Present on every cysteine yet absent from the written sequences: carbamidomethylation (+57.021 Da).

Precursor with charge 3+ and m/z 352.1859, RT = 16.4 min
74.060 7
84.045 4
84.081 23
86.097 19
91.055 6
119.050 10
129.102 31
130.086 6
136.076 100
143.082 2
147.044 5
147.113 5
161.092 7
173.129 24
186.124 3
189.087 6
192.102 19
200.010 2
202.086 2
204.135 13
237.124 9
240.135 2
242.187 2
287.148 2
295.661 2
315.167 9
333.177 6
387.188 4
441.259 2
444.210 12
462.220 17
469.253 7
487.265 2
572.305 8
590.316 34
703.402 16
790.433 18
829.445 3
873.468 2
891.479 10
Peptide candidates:
1. YTSIKEEGK, probability 99%
Chemical formula: C46H75N11O17; Precursor error: +1.5 ppm; Matched intensity: 81%; Cleavages seen: 8 of 8; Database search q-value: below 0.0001; Observed mass: 1053.536 Da; Order not shown by the fragments: none
Labelled peaks: 147.11 -> y1; 74.06 -> y1^2; 204.14 -> y2; 333.18 -> y3; 462.22 -> y4; 590.32 -> y5; 295.66 -> y5^2; 703.40 -> y6; 790.43 -> y7; 891.48 -> y8; 129.10 -> y1-H2O; 130.09 -> y1-NH3; 186.12 -> y2-H2O; 315.17 -> y3-H2O; 444.21 -> y4-H2O; 572.31 -> y5-H2O; 287.15 -> y5-NH3^2; 873.47 -> y8-H2O; 237.12 -> a2; 161.09 -> internal TS-CO; 189.09 -> internal TS; 242.19 -> internal IK; 387.19 -> internal KEE; 84.05 -> Imm-E-H2O; 84.08 -> Imm-K-NH3; 86.10 -> Imm-L/I; 136.08 -> Imm-Y

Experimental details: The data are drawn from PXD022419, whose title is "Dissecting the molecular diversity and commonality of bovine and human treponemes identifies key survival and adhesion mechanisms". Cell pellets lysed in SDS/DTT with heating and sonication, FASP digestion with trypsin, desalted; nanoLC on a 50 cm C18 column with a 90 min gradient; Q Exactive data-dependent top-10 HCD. Digestion was done with trypsin. Data acquired on Q Exactive.